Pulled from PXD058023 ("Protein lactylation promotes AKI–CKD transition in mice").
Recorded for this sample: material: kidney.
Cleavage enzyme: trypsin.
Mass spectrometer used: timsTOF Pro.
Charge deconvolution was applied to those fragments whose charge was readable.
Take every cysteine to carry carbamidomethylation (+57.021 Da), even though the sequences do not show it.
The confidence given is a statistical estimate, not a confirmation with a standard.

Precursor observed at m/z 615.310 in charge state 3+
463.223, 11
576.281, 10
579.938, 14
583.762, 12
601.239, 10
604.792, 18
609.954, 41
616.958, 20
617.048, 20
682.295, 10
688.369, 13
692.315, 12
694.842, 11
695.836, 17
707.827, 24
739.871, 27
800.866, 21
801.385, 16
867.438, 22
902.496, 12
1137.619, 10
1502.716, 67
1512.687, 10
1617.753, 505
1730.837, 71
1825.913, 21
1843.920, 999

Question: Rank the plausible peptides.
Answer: LIDNDHYAK[hydroxyisobutyryl]EEIAAR
Match probability: 90%

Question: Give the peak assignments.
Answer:
688.369,y6
694.842,y11++
707.827,b11++
800.866,y13-NH3++
902.496,y7
1502.716,y12
1617.753,y13
1730.837,y14
1843.920,p

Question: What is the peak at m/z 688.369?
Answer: The identity of the m/z 688.369 peak is y6: the last 6 residues (EEIAAR), charge 1+.